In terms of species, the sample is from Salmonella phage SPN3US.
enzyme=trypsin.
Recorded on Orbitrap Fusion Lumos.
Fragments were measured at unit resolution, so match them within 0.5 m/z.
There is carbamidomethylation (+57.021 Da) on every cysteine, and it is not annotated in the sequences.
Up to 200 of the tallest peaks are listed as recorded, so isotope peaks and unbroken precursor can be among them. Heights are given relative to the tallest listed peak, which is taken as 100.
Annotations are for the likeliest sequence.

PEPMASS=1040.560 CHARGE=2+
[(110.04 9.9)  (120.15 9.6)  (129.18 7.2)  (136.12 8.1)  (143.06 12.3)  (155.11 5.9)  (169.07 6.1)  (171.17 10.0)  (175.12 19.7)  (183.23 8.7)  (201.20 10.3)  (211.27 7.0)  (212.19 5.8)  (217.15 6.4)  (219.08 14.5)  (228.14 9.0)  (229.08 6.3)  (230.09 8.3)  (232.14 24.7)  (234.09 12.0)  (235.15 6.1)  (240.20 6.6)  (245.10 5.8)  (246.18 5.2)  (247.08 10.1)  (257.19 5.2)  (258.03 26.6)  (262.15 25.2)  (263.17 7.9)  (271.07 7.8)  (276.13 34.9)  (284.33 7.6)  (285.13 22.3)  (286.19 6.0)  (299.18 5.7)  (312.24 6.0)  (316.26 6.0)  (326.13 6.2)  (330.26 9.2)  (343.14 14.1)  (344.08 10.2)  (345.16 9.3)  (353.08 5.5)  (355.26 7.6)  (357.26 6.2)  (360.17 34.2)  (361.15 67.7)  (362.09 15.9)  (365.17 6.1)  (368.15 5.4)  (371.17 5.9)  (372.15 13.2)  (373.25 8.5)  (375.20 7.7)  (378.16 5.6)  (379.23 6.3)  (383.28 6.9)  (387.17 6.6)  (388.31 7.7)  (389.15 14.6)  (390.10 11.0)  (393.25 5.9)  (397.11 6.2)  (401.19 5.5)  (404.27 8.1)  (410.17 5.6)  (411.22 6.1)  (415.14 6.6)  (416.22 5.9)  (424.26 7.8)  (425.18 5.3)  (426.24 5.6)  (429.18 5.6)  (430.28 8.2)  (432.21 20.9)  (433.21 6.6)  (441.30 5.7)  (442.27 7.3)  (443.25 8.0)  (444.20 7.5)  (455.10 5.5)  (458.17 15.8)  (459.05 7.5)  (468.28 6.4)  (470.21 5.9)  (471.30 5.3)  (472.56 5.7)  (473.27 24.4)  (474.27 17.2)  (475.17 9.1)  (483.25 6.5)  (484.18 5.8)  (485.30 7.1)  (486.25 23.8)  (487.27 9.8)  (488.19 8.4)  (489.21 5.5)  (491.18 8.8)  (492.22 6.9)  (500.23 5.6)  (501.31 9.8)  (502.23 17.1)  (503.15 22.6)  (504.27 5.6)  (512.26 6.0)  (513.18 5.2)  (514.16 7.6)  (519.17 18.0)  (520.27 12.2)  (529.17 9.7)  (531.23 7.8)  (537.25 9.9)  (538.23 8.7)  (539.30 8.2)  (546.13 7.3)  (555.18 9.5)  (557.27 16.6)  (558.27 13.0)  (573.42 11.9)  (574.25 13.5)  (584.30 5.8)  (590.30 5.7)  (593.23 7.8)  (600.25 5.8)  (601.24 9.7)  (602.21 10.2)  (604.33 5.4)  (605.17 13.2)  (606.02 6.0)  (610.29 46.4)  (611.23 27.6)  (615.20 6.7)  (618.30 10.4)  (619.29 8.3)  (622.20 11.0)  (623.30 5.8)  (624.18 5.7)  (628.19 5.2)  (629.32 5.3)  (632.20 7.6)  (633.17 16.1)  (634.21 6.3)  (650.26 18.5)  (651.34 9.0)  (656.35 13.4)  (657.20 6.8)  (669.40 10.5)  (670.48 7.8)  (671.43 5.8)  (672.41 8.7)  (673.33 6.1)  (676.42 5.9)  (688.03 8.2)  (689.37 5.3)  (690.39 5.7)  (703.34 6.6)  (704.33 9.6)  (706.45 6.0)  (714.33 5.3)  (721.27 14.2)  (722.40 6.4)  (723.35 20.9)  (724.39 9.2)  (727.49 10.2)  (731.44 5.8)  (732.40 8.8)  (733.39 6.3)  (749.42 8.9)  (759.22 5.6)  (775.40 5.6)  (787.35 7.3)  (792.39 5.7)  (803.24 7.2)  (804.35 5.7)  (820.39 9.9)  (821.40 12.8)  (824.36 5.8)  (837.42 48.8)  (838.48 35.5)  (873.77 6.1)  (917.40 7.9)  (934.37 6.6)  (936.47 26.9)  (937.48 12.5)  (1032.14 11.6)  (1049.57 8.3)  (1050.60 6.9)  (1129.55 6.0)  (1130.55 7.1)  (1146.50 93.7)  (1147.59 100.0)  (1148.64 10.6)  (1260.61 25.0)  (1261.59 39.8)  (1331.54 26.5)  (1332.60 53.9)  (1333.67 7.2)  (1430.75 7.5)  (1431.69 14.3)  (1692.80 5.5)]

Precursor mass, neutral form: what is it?
Using (m/z − 1.00728) × 2, the mass is 2079.105 Da.

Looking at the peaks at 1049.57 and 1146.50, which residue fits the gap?
The two peaks differ by 96.93; this matches proline (P), residue mass 97.05.

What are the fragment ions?
imm H = 110.04 | imm F = 120.15 | y1 = 175.12 | b2 = 219.08 | y2 = 232.14 | b3-18 = 258.03 | b3 = 276.13 | y3-17 = 343.14 | y3 = 360.17 | a4 = 361.15 | b4-18 = 371.17 | b4 = 389.15 | y4 = 473.27 | b5-17 = 486.25 | b5-17 isotope = 487.27 | b5 = 503.15 | b5 isotope = 504.27 | y5-17 = 593.23 | y5 = 610.29 | a6 = 622.20 | b6-18 = 632.20 | b6-17 = 633.17 | b6-17 isotope = 634.21 | b6 = 650.26 | b6 isotope = 651.34 | a7 = 721.27 | y6 = 723.35 | y6 isotope = 724.39 | b7 = 749.42 | a8 = 792.39 | b8-17 = 803.24 | b8 = 820.39 | y7 = 837.42 | b9-17 = 917.40 | b9 = 934.37 | y8 = 936.47 | y8 isotope = 937.48 | y9 = 1049.57 | y9 isotope = 1050.60 | y10-17 = 1129.55 | y10 = 1146.50 | y11 = 1260.61 | y13 = 1430.75

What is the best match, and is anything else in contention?
MSGINFVANPLVNIHLQGR, 0.99

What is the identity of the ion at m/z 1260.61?
Ion y11 is the peak at m/z 1260.61: the last 11 residues (NPLVNIHLQGR), charge 1+.

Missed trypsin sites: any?
No missed cleavages.

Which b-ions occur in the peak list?
b2, b3, b4, b5, b6, b7, b8 and b9.